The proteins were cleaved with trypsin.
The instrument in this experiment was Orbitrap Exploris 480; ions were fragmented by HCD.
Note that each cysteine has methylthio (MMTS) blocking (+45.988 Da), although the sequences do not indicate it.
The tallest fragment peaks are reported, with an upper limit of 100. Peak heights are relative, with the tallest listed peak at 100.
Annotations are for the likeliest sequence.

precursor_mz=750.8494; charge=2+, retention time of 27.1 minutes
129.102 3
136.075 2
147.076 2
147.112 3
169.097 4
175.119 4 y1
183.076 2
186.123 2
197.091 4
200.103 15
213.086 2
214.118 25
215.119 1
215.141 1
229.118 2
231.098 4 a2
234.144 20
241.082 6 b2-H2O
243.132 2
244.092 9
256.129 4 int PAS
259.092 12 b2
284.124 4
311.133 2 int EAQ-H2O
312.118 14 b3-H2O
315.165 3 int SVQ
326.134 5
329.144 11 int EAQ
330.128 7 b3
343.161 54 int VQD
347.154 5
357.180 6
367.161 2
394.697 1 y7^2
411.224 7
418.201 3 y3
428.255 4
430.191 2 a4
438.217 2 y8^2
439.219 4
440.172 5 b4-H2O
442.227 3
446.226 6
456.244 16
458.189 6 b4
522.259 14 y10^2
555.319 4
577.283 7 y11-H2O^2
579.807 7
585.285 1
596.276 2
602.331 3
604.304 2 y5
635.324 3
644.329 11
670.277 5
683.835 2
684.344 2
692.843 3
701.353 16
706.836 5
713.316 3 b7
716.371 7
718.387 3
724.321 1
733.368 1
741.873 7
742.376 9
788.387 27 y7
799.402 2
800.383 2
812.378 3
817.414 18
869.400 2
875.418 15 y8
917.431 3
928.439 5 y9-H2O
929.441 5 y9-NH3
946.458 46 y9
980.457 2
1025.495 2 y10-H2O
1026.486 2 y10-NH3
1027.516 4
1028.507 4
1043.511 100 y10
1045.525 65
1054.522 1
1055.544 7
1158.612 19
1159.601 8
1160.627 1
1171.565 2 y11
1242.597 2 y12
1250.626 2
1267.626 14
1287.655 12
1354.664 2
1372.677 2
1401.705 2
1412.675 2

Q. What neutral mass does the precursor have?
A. 1499.684 Da. Working: subtract the proton mass 1.00728 from the m/z, then multiply by 2.

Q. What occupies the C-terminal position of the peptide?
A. Arginine, symbol R.

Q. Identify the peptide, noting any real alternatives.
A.
#1 EEAQPASPSSVQDR (secure)

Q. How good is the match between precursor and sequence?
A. The theoretical m/z is 750.8499, which gives an error of -0.6 ppm.